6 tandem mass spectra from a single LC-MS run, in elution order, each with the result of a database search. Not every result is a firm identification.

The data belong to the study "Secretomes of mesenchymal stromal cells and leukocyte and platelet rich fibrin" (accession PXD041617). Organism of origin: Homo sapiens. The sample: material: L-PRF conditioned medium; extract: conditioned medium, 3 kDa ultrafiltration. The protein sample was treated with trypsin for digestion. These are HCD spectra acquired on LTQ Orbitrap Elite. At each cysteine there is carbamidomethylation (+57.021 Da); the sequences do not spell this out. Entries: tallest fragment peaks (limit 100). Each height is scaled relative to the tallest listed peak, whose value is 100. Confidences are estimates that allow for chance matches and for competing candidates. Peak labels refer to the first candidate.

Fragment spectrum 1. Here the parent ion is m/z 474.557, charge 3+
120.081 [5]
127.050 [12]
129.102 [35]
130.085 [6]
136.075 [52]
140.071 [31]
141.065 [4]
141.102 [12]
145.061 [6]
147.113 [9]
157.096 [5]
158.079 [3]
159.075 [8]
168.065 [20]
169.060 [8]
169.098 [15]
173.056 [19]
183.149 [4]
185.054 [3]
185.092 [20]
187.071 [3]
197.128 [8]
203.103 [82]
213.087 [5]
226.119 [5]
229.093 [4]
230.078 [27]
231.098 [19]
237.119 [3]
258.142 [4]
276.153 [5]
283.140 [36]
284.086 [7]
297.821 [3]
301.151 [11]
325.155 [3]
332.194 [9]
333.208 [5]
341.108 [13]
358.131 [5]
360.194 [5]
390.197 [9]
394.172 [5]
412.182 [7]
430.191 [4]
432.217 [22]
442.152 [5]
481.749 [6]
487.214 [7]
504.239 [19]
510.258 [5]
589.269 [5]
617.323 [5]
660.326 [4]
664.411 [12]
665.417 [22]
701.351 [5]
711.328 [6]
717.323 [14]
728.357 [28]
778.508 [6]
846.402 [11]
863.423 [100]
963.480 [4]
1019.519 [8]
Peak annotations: [(147.113, "y1 +K"), (276.153, "y2 +E"), (390.197, "y3 +N"), (504.239, "y4 +N"), (617.323, "y5 +L"), (863.423, "y7 +YT(-h2o)"), (432.217, "y7++"), (481.749, "y8++ +V"), (1019.519, "y9 +G"), (510.258, "y9++"), (231.098, "b2 +TE"), (129.102, "y1-H2O"), (130.085, "y1-NH3"), (258.142, "y2-H2O"), (487.214, "y4-NH3"), (846.402, "y7-NH3"), (213.087, "b2-H2O"), (442.152, "b5-H2O"), (203.103, "a2"), (711.328, "precursor++"), (145.061, "GD-CO internal"), (157.096, "GV internal"), (159.075, "EG-CO internal"), (169.060, "EG-H2O internal"), (173.056, "GD internal"), (187.071, "EG internal"), (197.128, "T(-h2o)L internal"), (229.093, "NN internal"), (230.078, "GDG internal"), (360.194, "YT(-h2o)L internal"), (136.075, "immonium Y")]
Leading candidate: TEGDGVYT(-h2o)LNNEK
Match confidence: 0.85

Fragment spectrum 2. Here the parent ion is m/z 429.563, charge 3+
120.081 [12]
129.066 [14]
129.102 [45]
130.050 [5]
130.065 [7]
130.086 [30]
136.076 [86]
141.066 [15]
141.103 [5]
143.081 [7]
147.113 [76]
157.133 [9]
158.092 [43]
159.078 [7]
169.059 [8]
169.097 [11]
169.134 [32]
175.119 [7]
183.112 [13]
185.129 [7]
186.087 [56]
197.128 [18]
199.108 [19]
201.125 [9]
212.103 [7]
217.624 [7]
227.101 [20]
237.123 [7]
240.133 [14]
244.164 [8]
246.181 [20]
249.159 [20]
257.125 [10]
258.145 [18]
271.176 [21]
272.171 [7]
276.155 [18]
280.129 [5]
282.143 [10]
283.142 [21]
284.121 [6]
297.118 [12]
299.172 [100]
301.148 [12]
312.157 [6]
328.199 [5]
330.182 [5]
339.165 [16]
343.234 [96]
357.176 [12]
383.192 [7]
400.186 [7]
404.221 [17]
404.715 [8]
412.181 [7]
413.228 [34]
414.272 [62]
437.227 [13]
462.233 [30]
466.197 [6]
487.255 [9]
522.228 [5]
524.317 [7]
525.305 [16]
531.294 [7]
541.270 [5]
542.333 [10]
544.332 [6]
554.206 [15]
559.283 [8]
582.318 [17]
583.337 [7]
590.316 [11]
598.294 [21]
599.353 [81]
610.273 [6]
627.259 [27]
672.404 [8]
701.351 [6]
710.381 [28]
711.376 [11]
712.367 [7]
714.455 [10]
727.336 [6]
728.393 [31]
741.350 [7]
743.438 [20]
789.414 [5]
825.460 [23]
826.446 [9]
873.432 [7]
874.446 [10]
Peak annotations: [(147.113, "y1 +K"), (246.181, "y2 +V"), (343.234, "y3 +P"), (414.272, "y4 +A"), (542.333, "y5 +Q"), (599.353, "y6 +G"), (728.393, "y7 +E"), (413.228, "y8++ +P"), (186.087, "b2 +NA"), (299.172, "b3 +L"), (462.233, "b4 +Y"), (559.283, "b5 +P"), (129.102, "y1-H2O"), (130.086, "y1-NH3"), (525.305, "y5-NH3"), (582.318, "y6-NH3"), (710.381, "y7-H2O"), (711.376, "y7-NH3"), (404.221, "y8-H2O++"), (404.715, "y8-NH3++"), (169.059, "b2-NH3"), (282.143, "b3-NH3"), (541.270, "b5-H2O"), (727.336, "b7-H2O"), (158.092, "a2"), (271.176, "a3"), (531.294, "a5"), (141.103, "AP-CO internal"), (157.133, "AL-CO internal"), (169.097, "AP internal"), (169.134, "PV-CO internal"), (185.129, "AL internal"), (197.128, "PV internal"), (199.108, "PE-CO internal"), (227.101, "PE internal"), (257.125, "GQA internal"), (284.121, "PEG internal"), (412.181, "PEGQ internal"), (136.076, "immonium Y")]
Leading candidate: NALYPEGQAPVK
Match confidence: 0.99

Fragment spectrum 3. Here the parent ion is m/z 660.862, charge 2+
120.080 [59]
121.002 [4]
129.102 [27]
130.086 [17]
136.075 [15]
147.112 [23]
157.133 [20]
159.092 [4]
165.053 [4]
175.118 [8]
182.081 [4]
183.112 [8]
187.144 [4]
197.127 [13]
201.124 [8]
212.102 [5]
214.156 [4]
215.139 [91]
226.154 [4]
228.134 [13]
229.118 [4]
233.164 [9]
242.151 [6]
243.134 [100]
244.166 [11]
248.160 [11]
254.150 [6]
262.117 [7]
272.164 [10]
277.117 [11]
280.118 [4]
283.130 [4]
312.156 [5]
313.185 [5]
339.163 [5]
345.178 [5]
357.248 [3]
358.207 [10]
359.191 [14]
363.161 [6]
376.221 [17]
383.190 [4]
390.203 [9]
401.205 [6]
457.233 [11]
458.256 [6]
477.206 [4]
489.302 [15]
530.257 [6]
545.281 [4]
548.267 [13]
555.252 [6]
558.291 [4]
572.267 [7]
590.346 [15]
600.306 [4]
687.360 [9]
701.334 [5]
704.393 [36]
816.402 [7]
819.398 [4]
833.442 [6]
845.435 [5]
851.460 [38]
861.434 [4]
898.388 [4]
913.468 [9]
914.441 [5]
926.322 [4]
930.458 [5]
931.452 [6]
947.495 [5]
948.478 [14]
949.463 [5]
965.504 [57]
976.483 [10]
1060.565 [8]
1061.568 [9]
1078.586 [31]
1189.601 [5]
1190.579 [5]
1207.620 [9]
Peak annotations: [(147.112, "y1 +K"), (248.160, "y2 +T"), (376.221, "y3 +Q"), (489.302, "y4 +L"), (590.346, "y5 +T"), (704.393, "y6 +N"), (851.460, "y7 +F"), (965.504, "y8 +N"), (1078.586, "y9 +I"), (1207.620, "y10 +E"), (243.134, "b2 +LE"), (129.102, "y1-H2O"), (130.086, "y1-NH3"), (358.207, "y3-H2O"), (359.191, "y3-NH3"), (687.360, "y6-NH3"), (833.442, "y7-H2O"), (947.495, "y8-H2O"), (948.478, "y8-NH3"), (1061.568, "y9-NH3"), (600.306, "b5-NH3"), (215.139, "a2"), (214.156, "LQ-CO internal"), (228.134, "IN internal"), (242.151, "LQ internal"), (262.117, "NF internal"), (477.206, "NFNT internal"), (120.080, "immonium F")]
Leading candidate: LEINFNTLQTK
Match confidence: 0.99

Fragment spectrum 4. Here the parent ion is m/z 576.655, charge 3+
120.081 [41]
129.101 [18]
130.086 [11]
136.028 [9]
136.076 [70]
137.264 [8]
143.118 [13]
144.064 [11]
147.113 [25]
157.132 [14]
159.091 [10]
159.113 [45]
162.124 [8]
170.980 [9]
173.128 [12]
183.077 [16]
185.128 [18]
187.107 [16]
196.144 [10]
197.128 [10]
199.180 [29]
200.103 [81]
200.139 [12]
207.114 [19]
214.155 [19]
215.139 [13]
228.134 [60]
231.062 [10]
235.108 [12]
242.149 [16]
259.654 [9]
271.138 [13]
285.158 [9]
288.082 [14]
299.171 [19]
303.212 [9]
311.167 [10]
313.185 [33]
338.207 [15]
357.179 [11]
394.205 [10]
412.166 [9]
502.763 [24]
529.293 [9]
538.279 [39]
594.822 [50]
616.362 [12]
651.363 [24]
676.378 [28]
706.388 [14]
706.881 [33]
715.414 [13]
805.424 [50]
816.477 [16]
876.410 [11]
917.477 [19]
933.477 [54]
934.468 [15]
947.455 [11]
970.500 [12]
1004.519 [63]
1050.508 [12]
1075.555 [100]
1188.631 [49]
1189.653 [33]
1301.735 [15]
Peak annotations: [(147.113, "y1 +K"), (303.212, "y2 +R"), (676.378, "y5 +EML"), (805.424, "y6 +E"), (933.477, "y7 +Q"), (1004.519, "y8 +A"), (502.763, "y8++"), (1075.555, "y9 +A"), (538.279, "y9++"), (1188.631, "y10 +I"), (594.822, "y10++"), (1301.735, "y11 +I"), (651.363, "y11++"), (228.134, "b3 +GGI"), (299.171, "b4 +A"), (129.101, "y1-H2O"), (130.086, "y1-NH3"), (394.205, "y6-H2O++"), (706.388, "y12-H2O++"), (706.881, "y12-NH3++"), (200.139, "a3"), (157.132, "IA-CO internal"), (185.128, "IA internal"), (200.103, "AQ internal"), (214.155, "QI-CO internal"), (242.149, "QI internal"), (271.138, "AAQ internal"), (313.185, "IAQ internal")]
Leading candidate: GGIAQIIAAQEEMLRK
Match confidence: 0.99

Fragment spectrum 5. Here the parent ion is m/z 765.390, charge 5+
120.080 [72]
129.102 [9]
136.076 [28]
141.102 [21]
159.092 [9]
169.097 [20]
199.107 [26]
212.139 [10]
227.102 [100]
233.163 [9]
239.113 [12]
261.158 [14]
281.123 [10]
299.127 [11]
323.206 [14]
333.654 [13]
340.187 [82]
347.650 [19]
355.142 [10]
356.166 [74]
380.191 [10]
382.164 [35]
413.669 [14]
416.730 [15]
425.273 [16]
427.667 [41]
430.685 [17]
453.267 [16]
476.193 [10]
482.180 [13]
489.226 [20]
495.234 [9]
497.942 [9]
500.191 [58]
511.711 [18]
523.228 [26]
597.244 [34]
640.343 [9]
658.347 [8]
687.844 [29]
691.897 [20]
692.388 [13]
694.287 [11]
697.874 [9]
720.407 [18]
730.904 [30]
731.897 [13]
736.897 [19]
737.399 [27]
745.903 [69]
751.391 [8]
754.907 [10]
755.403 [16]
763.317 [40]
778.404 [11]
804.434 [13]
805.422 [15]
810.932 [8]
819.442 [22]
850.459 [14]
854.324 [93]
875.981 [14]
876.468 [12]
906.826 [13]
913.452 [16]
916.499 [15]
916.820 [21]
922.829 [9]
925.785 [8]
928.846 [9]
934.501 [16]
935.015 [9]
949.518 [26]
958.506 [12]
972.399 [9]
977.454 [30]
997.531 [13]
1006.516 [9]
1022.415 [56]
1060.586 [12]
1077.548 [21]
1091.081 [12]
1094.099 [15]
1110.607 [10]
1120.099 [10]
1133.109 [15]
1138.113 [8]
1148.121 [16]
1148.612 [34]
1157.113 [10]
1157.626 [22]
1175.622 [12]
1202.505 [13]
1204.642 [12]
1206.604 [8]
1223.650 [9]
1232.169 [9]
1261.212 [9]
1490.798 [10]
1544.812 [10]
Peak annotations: no ion series assigned
Leading candidate: not identified

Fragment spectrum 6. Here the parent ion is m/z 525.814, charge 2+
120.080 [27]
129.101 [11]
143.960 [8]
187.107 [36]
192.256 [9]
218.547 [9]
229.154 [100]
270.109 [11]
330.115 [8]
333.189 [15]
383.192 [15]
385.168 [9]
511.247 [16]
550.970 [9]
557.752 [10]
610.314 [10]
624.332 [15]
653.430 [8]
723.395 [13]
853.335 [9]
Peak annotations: [(229.154, "y2 +PI"), (383.192, "b4"), (624.332, "b6 +IQ"), (723.395, "b7 +V"), (270.109, "PGD internal")]
Leading candidate: LPGDIQVVPI
Match confidence: 0.90